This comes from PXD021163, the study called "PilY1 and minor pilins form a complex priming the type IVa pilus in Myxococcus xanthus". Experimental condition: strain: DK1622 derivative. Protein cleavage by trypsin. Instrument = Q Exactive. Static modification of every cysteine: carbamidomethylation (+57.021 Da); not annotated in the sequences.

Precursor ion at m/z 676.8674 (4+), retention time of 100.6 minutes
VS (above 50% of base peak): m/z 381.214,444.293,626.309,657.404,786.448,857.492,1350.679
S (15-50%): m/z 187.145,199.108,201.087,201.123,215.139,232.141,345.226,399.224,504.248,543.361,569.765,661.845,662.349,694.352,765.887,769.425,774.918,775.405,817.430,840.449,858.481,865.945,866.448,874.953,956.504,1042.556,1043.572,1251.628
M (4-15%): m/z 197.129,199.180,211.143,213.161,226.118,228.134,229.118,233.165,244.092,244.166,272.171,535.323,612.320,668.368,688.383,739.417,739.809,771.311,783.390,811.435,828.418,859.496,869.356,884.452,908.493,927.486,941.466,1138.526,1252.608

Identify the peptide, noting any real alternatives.
GIGMVHQHFMLVPTLSVAENVVLGR
ID confidence: almost certain, 99%
Alternative assignments: none

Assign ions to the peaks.
187.145 (int. TL-CO), 197.129 (int. VP), 199.108 (int. PT), 201.087 (int. AE), 201.123 (int. LS), 213.161 (int. LV), 215.139 (int. TL), 228.134 (b3), 232.141 (y2), 244.092 (int. EN), 345.226 (y3), 399.224 (int. PTLS), 444.293 (y4), 504.248 (b9^2), 543.361 (y5), 569.765 (b10^2), 626.309 (b11^2), 657.404 (y6), 765.887 (b14-H2O^2), 769.425 (y7-NH3), 786.448 (y7), 840.449 (y8-NH3), 857.492 (y8), 865.945 (b16-H2O^2), 866.448 (b16-NH3^2), 874.953 (b16^2), 1138.526 (b10), 1350.679 (b12)

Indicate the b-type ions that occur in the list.
b3, b9, b10, b11, b12 and b16.

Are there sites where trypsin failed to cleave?
Zero.

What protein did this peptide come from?
ABC transporter, ATP-binding protein (MXAN_5712, Q1D0H3), residues 54 to 78.

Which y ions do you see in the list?
y2, y3, y4, y5, y6, y7 and y8.